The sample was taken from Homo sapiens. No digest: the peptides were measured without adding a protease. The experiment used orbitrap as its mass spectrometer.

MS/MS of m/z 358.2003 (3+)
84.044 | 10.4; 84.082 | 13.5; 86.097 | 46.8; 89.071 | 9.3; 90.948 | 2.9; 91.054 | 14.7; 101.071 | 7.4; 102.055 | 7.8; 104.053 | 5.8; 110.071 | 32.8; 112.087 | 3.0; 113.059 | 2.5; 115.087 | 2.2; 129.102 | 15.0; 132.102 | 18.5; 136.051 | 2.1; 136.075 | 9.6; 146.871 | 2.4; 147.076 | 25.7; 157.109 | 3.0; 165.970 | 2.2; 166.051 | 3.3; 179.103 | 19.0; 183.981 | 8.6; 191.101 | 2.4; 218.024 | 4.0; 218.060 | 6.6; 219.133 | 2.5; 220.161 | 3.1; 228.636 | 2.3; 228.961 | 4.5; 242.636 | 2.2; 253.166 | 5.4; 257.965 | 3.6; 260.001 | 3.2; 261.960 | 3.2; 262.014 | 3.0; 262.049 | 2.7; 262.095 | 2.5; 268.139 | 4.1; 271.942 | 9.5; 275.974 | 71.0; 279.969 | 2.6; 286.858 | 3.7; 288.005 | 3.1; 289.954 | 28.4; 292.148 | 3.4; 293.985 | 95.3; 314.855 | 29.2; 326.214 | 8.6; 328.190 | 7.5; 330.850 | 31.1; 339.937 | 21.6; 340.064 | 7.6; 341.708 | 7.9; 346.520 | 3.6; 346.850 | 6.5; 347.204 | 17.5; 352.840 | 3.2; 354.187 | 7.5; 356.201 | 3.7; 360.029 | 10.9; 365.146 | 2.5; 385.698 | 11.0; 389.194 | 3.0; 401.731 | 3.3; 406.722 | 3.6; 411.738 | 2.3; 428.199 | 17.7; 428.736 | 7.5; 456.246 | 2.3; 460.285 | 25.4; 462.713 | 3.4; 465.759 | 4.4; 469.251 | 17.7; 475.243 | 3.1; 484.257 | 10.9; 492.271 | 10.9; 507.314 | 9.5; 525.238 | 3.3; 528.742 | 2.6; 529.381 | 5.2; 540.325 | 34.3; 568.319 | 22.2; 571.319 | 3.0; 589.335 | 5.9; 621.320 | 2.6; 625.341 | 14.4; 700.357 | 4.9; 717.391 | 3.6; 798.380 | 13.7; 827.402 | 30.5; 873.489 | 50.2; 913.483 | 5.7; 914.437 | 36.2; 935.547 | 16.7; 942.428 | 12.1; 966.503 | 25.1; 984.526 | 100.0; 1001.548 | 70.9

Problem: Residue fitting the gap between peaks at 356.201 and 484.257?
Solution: The distance between the peaks is 128.056, which fits the residue mass of glutamine (Q), 128.059.

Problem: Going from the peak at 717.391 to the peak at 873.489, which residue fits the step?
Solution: The difference is 156.098, which corresponds to arginine (R), residue mass 156.101.

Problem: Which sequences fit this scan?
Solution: AQRQEIRTA, probability 99%

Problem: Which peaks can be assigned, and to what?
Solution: 84.044 is Imm-E-H2O, 86.097 is Imm-L/I, 101.071 is Imm-Q, 102.055 is Imm-E, 112.087 is Imm-R-NH3, 191.101 is y2+, 242.636 is b4++, 347.204 is y3+, 356.201 is b3+, 428.736 is y7-NH3++, 460.285 is y4+, 484.257 is b4+, 492.271 is b8++, 571.319 is y5-H2O+, 589.335 is y5+, 700.357 is y6-NH3+, 717.391 is y6+, 873.489 is y7+, 966.503 is b8-NH3+, 984.526 is y8-NH3+, 1001.548 is y8+